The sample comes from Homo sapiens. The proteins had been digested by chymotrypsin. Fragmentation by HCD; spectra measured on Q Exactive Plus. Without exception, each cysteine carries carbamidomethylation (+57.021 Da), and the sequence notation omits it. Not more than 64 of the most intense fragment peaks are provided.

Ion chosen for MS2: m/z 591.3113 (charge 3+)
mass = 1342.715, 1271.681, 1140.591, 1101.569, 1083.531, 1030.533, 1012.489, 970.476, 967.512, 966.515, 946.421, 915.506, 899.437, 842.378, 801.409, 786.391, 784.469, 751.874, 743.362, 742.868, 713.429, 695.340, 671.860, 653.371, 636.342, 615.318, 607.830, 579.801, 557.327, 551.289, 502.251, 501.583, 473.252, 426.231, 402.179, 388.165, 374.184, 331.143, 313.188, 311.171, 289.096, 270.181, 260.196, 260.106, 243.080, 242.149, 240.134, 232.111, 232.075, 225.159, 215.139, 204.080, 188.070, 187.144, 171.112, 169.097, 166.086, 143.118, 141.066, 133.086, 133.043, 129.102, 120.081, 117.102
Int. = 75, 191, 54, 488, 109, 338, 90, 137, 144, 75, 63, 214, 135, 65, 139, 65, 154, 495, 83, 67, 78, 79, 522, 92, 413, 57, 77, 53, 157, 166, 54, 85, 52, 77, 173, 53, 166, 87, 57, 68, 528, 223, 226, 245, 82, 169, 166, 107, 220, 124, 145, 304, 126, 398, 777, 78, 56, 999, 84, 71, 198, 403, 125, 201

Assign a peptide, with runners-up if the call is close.
GLVCAGLADMARPAEKL
Probability: 99%
Alternatives: none

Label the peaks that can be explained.
y2 260.20; y5 557.33; y6 713.43; y7 784.47; y8 915.51; y9 1030.53; y10 1101.57; y10^2 551.29; y11^2 607.83; y12 1271.68; y12^2 636.34; y13 1342.72; y13^2 671.86; y14^2 751.87; y14^3 501.58; y15^2 801.41; b2 171.11; b3 270.18; y14-18^2 742.87; y14-17^2 743.36; a2 143.12; internal PA 169.10; internal CA-28 204.08; internal CA 232.08; internal VC-28 232.11; internal AGL 242.15; internal VC 260.11; internal CAG 289.10; internal AGLA 313.19; internal VCA 331.14; internal VCAG 388.17; internal CAGL 402.18; internal PAEK 426.23; Imm-C(cam) 133.04